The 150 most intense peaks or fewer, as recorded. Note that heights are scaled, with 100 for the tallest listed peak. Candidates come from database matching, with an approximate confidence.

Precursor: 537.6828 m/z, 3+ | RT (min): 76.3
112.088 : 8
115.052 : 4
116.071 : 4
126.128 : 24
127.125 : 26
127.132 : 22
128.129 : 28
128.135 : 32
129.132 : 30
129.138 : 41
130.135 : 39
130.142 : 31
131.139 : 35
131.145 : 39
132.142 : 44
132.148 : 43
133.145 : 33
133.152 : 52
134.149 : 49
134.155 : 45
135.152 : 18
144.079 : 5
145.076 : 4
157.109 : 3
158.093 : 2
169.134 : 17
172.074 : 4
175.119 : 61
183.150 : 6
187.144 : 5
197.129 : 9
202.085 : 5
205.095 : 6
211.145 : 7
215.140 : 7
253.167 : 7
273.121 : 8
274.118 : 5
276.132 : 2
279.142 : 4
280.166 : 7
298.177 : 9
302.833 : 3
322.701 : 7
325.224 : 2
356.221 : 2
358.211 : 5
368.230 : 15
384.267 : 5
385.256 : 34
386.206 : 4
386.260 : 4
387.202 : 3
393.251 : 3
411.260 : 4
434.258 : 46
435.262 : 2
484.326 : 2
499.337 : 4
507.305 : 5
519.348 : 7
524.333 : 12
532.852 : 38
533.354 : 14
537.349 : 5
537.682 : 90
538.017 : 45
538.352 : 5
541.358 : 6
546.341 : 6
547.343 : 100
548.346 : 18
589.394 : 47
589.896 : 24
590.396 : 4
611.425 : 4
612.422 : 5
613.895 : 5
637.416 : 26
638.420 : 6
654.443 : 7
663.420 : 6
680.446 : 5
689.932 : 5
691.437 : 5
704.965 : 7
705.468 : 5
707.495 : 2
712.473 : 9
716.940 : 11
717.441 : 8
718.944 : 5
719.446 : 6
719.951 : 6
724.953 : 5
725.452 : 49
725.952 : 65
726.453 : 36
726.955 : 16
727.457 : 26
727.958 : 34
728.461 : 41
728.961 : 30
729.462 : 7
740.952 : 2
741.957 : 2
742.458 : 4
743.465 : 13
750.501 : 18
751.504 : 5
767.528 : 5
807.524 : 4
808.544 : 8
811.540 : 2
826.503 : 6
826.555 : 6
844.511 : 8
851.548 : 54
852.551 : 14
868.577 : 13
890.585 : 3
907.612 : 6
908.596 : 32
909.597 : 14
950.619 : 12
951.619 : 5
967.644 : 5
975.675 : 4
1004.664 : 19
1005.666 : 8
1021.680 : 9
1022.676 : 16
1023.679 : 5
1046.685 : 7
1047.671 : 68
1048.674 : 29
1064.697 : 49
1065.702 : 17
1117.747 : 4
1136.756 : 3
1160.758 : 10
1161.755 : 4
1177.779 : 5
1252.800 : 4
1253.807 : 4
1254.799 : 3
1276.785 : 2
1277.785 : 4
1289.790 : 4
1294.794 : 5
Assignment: (tmtpro)-ELPVTLLRPLR
Confidence in the match: confident, 99%
Other candidates: -
Mods: a TMTpro tag on the N-terminus | Theoretical neutral mass: 1610.0204 Da | Matched intensity: 76% | Bonds covered: 9 of 10 | Organism: Mus musculus | Residues whose order the peaks leave open: P9-L10
What each peak is: {"547.343": "b2", "537.682": "precursor+++", "1047.671": "y9-NH3", "175.119": "y1", "851.548": "y7-NH3", "133.152": "tag reporter", "725.452": "b4-H2O", "134.149": "tag reporter", "1064.697": "y9", "589.394": "y10++", "434.258": "b1", "538.017": "precursor+++ M+1", "134.155": "tag reporter", "132.142": "tag reporter", "132.148": "tag reporter", "129.138": "tag reporter", "130.135": "tag reporter", "131.145": "tag reporter", "532.852": "y9++", "726.453": "b4-H2O M+1", "131.139": "tag reporter", "385.256": "y3", "133.145": "tag reporter", "128.135": "tag reporter", "130.142": "tag reporter", "129.132": "tag reporter", "1048.674": "y9-NH3 M+1", "128.129": "tag reporter", "127.125": "tag reporter", "637.416": "y5-NH3", "727.457": "b4-H2O M+2", "589.896": "y10++ M+1", "126.128": "tag reporter", "127.132": "tag reporter", "548.346": "b2 M+1", "135.152": "tag reporter", "750.501": "y6-NH3", "1065.702": "y9 M+1", "169.134": "int(PV-CO)", "368.230": "y3-NH3", "533.354": "y9++ M+1", "852.551": "y7-NH3 M+1", "868.577": "y7", "743.465": "b4", "950.619": "y8-NH3", "524.333": "y4-NH3", "1160.758": "y10-NH3", "197.129": "int(PV)", "298.177": "int(PVT)", "112.088": "immonium R-NH3", "844.511": "b5", "654.443": "y5", "211.145": "int(LP)", "280.166": "int(PVT-H2O)", "1046.685": "y9-H2O", "215.140": "int(TL)", "519.348": "a2", "638.420": "y5-NH3 M+1", "541.358": "y4", "183.150": "int(LP-CO)", "826.503": "b5-H2O", "613.895": "b8++", "951.619": "y8-NH3 M+1", "680.446": "int(PVTLLR)", "967.644": "y8", "187.144": "int(TL-CO)", "1177.779": "y10", "767.528": "y6", "538.352": "precursor+++ M+2", "384.267": "y6++", "751.504": "y6-NH3 M+1", "1161.755": "y10-NH3 M+1", "386.260": "y3 M+1", "411.260": "int(LPVT)", "590.396": "y10++ M+2", "157.109": "y1-H2O", "484.326": "y8++", "435.262": "b1 M+1", "158.093": "y1-NH3"}

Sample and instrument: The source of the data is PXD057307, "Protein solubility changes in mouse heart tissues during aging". In terms of species, the sample is from Mus musculus. Digested with trypsin. Recorded with HCD fragmentation (instrument: Q Exactive HF).